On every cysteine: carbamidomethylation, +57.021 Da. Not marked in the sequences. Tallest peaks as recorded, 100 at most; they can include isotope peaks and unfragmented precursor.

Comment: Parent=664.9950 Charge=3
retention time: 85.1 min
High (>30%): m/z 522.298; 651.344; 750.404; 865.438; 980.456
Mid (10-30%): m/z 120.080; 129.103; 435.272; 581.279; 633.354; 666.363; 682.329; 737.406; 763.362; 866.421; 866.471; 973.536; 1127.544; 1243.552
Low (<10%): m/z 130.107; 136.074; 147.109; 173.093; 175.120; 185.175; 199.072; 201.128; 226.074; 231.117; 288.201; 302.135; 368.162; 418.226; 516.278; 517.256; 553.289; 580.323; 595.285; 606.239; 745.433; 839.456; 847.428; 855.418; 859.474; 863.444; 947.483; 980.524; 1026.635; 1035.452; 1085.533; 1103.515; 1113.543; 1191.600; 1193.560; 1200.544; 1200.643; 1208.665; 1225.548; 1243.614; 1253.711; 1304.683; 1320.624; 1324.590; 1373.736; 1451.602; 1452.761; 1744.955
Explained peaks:
120.080	immonium F
136.074	immonium Y
175.120	y1
288.201	y2
368.162	int(FGY)
435.272	y3
522.298	y4
651.344	y5
737.406	b7
750.404	y6
847.428	y7-H2O
865.438	y7
866.421	b8
980.456	y8
1127.544	y9
1225.548	b11-H2O
1243.552	b11
1324.590	b12-H2O
Candidates:
1. LKGFGYAEFDDVESFLR	confident, 98%
Chemical formula: C93H133N21O28
Matched intensity: 54%
Cleavages seen: 10 of 16
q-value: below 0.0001
Order not fixed by the main ion series: L1-A7

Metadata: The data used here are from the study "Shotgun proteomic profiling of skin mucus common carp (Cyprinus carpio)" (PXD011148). Derived from Cyprinus carpio. The sample: material: skin mucus; treatment: Ichthyophthirius multifiliis exposure by cohabitation; time: 9 days post-exposure; group: exposed 9 days. Peptides were generated by digestion with trypsin. The experiment used TripleTOF 5600 as its mass spectrometer.